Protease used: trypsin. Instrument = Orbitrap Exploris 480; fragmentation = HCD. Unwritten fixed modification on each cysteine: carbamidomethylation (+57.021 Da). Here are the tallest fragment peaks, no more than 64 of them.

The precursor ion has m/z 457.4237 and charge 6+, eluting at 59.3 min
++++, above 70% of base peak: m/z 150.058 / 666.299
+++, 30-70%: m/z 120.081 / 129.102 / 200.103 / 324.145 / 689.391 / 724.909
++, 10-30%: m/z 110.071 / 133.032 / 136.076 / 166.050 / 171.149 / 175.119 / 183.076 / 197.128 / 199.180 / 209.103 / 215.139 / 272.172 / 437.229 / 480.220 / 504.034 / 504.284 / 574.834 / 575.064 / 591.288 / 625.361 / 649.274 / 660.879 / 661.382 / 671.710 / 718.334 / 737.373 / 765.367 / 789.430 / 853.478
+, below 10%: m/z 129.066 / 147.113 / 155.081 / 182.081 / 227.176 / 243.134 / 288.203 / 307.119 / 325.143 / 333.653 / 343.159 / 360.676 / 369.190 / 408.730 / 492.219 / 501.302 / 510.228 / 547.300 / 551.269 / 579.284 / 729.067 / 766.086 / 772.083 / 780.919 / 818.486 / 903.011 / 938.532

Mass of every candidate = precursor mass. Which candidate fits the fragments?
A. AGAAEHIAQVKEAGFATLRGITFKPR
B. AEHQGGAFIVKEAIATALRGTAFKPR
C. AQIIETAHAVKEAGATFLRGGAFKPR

Option C.

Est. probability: 99%
Labelled peaks:
ion	m/z
Imm-H	110.071
Imm-F	120.081
y1	175.119
b2-NH3	183.076
b2	200.103
y2	272.172
y9^2	501.302
y10^2	574.834
y11^2	625.361
y12^2	660.879
y12^2+i	661.382
y19^3	671.710
y13^2	689.391
y14^2	724.909
y21^3	729.067
y22^3	772.083
y15-NH3^2	780.919
y15^2	789.430
y16^2	853.478
y17^2	903.011
y18^2	938.532